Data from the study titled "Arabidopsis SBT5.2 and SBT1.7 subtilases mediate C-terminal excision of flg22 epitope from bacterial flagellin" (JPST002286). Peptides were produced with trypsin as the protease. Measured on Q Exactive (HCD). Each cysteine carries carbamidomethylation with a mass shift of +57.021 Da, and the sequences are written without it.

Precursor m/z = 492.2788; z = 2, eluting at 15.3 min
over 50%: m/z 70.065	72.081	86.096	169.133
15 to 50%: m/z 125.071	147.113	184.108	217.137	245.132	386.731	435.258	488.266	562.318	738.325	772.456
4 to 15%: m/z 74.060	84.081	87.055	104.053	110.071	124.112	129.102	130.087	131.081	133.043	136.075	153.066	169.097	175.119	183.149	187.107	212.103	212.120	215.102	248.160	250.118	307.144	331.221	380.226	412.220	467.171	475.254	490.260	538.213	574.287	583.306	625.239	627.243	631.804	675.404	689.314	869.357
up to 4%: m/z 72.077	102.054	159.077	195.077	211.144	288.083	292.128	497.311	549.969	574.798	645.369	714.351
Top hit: NPPLSNLTK
Match probability: 0.99
Theoretical neutral mass: 982.5447 Da
Precursor error: -1.7 ppm
Backbone bonds with an ion: 6 of 8
Observed mass: 982.543 Da
Peak identities: 147.113 -> y1, 248.160 -> y2, 562.318 -> y5, 675.404 -> y6, 772.456 -> y7, 386.731 -> y7^2, 435.258 -> y8^2, 212.103 -> b2, 129.102 -> y1-H2O, 130.087 -> y1-NH3, 195.077 -> b2-NH3, 292.128 -> b3-NH3, 87.055 -> a1, 184.108 -> a2, 412.220 -> internal PLSN, 70.065 -> imm. P, 74.060 -> imm. T, 84.081 -> imm. K-NH3, 86.096 -> imm. L/I